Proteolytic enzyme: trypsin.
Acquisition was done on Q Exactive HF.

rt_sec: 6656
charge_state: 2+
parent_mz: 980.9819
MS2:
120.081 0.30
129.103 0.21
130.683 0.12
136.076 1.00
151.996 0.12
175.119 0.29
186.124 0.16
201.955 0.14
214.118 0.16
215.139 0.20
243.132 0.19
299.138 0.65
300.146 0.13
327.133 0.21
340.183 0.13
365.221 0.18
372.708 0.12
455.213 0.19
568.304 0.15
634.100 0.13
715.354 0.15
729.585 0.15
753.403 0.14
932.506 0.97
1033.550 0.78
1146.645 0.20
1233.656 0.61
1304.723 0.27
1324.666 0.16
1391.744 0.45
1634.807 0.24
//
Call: YYGGESASITPLEDLFAK
Confidence in the match: probable, 90%
Formula: C90H133N19O30 | Calculated monoisotopic mass: 1959.9466 Da | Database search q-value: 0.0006 | Residues the ladder does not order: G3-E5, P11-L15, F16-K18
Annotation: 120.081 is imm. F, 129.103 is y_1-H2O, 136.076 is imm. Y, 215.139 is int IT, 243.132 is int LE, 299.138 is a_2, 327.133 is b_2, 340.183 is int PLE, 365.221 is y_3, 455.213 is int PLED, 932.506 is y_8, 1033.550 is y_9, 1146.645 is y_10, 1233.656 is y_11, 1304.723 is y_12, 1391.744 is y_13, 1634.807 is y_16